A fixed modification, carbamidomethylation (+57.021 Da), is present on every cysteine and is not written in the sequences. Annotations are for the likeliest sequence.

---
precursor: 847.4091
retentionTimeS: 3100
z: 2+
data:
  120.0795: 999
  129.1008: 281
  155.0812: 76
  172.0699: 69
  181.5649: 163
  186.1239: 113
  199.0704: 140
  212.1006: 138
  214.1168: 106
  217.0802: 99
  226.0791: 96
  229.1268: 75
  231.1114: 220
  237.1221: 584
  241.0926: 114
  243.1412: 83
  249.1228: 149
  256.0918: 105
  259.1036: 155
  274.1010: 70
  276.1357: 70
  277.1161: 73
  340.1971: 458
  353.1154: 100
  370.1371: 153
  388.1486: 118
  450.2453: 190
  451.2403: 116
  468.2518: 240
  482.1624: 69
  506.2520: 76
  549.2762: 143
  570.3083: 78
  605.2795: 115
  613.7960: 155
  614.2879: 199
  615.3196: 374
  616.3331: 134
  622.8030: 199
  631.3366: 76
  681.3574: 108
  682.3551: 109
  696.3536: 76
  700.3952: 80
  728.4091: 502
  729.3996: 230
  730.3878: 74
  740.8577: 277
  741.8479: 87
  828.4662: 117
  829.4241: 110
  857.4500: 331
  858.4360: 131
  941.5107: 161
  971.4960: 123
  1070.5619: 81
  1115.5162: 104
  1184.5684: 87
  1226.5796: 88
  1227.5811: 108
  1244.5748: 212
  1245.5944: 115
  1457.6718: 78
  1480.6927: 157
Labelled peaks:
y2 +FA: 237.1221
y14: 1480.6927
y14^2+: 740.8577
b3 +GGV: 214.1168
b8: 681.3574
b10 +FI: 941.5107
b11 +E: 1070.5619
b15: 1457.6718
a3: 186.1239
int(PGG): 212.1006
int(NGS-H2O): 241.0926
int(GGK): 243.1412
int(GSE-H2O): 256.0918
int(NGS): 259.1036
int(GSE): 274.1010
int(PGGK): 340.1971
int(PGGKQ): 468.2518
int(PGGKQF): 615.3196
imm F: 120.0795
Interpretation: GGVPGGKQFIENGSEFA
Chance of being right: 0.90
Elemental formula: C75H112N20O25 | Calculated monoisotopic mass: 1692.8107 Da | Error: -4.2 ppm | Share of listed intensity explained: 42% | Bonds covered: 5 of 16 | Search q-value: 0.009 | From protein: Extracellular glycoprotein lacritin (LACRT, Q9GZZ8) | Organism: Homo sapiens

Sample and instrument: Taxonomy: Homo sapiens. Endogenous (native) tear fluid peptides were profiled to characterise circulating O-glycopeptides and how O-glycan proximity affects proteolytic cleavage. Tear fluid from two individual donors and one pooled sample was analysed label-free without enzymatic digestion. The sample: material: tear fluid; extract: endogenous peptides (10 kDa filtrate). Enzyme field: none; sample not digested. Mass spectrometer: Orbitrap Eclipse. Fragmentation method: HCD.